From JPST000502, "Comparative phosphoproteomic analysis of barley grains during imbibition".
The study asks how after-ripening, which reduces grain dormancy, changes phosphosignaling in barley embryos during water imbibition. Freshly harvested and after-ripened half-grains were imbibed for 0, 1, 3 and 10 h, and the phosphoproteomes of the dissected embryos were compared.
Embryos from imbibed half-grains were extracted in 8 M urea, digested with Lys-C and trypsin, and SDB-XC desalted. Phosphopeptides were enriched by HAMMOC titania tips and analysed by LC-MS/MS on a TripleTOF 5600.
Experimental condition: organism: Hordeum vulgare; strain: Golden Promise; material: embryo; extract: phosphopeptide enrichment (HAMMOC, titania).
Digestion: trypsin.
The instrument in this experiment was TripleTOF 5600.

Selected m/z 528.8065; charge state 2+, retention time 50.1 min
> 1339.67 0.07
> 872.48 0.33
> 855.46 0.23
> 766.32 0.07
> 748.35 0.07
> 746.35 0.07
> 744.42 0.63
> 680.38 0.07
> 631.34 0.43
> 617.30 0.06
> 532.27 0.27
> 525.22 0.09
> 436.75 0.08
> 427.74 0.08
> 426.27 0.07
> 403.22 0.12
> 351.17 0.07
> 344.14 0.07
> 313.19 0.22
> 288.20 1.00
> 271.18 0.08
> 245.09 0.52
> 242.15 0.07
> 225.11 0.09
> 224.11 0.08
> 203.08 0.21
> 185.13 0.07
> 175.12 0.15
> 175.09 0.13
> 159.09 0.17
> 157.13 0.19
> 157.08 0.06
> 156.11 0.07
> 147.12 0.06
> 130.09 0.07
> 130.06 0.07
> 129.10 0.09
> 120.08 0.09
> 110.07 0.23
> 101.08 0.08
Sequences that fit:
1) ALQLVEDIR (confident)
PTMs: none
Precursor mass error: +0.9 ppm
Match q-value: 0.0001
Observed mass: 1055.598 Da
Order not fixed by the main ion series: A1-L2
Fragment annotation:
y1: 175.12
y2: 288.20
y3: 403.22
y4: 532.27
y5: 631.34
y6: 744.42
y7: 872.48
y7^2: 436.75
b3: 313.19
b4: 426.27
y2-NH3: 271.18
y7-NH3: 855.46
y7-H2O^2: 427.74
a2: 157.13
int(LQ): 242.15